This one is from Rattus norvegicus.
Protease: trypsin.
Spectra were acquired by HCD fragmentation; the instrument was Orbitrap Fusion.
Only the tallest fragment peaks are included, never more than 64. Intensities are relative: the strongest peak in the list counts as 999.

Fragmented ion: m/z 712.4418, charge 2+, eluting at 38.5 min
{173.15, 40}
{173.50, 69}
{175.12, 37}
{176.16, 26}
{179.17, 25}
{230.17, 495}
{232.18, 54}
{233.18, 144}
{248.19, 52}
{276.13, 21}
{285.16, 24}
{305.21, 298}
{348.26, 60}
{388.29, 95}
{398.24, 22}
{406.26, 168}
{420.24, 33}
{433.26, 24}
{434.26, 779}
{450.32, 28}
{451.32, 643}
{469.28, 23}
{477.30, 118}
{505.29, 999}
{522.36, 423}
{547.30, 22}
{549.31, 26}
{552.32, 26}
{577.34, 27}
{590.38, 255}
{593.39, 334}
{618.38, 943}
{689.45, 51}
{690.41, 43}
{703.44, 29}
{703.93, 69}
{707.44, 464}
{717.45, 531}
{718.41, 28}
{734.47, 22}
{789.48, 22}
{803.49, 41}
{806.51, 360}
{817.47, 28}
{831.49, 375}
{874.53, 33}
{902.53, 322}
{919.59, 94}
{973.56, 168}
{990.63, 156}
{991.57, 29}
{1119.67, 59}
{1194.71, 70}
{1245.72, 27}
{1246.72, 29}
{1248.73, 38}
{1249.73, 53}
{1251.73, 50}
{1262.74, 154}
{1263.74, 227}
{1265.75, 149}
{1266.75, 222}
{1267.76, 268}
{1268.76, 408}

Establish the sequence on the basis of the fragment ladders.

Converting the precursor at m/z 712.4418 (2+) to neutral mass gives 1422.869 Da.

The y ladder begins at 19.018 (water plus a proton) and is read from the C-terminus:
y1 451.32: +432.30 = K(+304.21)
y2 522.36: +71.04 = A
y3 593.39: +71.03 = A
y4 707.44: +114.05 = N
y5 806.51: +99.07 = V
y6 919.59: +113.08 = L/I
y7 990.63: +71.04 = A
Remainder from the last y ion to MH+: 433.25 = E with the terminal +304.21

b series from the N-terminal end, starting value H+ (1.007):
b1 434.26: +433.25 = E with the terminal +304.21
b2 505.29: +71.03 = A
b3 618.38: +113.09 = L/I
b4 717.45: +99.07 = V
b5 831.49: +114.04 = N
b6 902.53: +71.04 = A
b7 973.56: +71.03 = A
What is left from the last b ion to MH+ less water: 432.31 = K(+304.21)

The sequence assigned to this spectrum is [TMTpro]-EAIVNAAK[TMTpro], and its computed mass is 1422.869 Da. The steps do not tell L from I, so the letters chosen there are not shown by the ladders.

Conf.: 0.99
Peak identities:
285.16 internal-VNA
305.21 cleaved tag
398.24 internal-AIVN
406.26 a1
434.26 b1
451.32 y1
477.30 a2
505.29 b2
522.36 y2
590.38 a3
593.39 y3
618.38 b3
689.45 a4
690.41 y4-NH3
703.44 precursor-H2O 2+
703.93 precursor-NH3 2+
707.44 y4
717.45 b4
789.48 y5-NH3
803.49 a5
806.51 y5
831.49 b5
874.53 a6
902.53 b6
919.59 y6
973.56 b7
990.63 y7